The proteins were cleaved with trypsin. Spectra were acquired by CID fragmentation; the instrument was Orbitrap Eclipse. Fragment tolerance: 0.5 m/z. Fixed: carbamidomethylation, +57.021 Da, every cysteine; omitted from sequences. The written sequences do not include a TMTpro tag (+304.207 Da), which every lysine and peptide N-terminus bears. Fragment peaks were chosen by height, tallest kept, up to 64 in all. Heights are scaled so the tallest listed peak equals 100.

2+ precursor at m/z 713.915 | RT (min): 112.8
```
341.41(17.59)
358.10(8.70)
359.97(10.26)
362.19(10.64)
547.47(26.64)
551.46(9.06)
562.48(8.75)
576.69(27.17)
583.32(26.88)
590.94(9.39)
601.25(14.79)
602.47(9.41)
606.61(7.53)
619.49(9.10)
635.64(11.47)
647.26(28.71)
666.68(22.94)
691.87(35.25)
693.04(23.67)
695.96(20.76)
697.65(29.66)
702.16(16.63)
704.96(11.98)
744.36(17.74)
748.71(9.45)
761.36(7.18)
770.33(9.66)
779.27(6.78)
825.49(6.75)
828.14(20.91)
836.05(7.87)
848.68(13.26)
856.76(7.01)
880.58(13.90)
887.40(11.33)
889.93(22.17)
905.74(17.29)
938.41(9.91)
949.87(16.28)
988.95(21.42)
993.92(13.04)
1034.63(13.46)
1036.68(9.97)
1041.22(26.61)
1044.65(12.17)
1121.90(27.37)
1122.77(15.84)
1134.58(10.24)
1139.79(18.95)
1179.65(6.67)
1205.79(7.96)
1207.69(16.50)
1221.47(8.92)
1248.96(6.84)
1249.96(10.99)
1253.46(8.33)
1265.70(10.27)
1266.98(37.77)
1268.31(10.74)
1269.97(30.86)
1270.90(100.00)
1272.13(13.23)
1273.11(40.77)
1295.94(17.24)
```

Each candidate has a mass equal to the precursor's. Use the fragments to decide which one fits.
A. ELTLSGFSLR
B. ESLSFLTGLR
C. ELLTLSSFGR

A

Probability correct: 0.99
Assignments:
547.47 → b2
562.48 → y5-NH3
666.68 → y6
704.96 → p-H2O++
848.68 → b5
880.58 → y8
905.74 → b6
993.92 → y9
1121.90 → b8-H2O
1122.77 → b8-H2O 13C
1139.79 → b8